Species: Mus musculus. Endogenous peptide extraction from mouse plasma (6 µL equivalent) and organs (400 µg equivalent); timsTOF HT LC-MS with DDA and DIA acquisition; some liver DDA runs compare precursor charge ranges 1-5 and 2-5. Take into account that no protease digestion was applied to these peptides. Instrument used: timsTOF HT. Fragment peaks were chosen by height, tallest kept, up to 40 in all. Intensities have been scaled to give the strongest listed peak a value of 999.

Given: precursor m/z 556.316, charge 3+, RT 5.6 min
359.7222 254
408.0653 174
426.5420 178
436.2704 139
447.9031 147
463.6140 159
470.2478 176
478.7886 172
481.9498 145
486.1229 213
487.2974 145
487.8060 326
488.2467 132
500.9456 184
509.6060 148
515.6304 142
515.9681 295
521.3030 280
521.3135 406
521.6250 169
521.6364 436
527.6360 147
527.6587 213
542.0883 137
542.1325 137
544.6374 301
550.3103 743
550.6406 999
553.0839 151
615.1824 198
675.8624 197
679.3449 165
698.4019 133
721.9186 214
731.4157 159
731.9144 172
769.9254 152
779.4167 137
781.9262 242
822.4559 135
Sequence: QSFRKVVKNTSGKTS
Probability: 60%
Fragment annotation:
359.7222 254 n/a
408.0653 174 n/a
426.5420 178 n/a
436.2704 139 n/a
447.9031 147 n/a
463.6140 159 n/a
470.2478 176 n/a
478.7886 172 b8-NH3++
481.9498 145 n/a
486.1229 213 n/a
487.2974 145 b8++
487.8060 326 n/a
488.2467 132 n/a
500.9456 184 n/a
509.6060 148 n/a
515.6304 142 n/a
515.9681 295 n/a
521.3030 280 n/a
521.3135 406 n/a
521.6250 169 n/a
521.6364 436 n/a
527.6360 147 n/a
527.6587 213 n/a
542.0883 137 n/a
542.1325 137 n/a
544.6374 301 n/a
550.3103 743 p-H2O+++
550.6406 999 p-NH3+++
553.0839 151 n/a
615.1824 198 n/a
675.8624 197 n/a
679.3449 165 n/a
698.4019 133 n/a
721.9186 214 b13-H2O++
731.4157 159 n/a
731.9144 172 n/a
769.9254 152 y14++
779.4167 137 n/a
781.9262 242 n/a
822.4559 135 n/a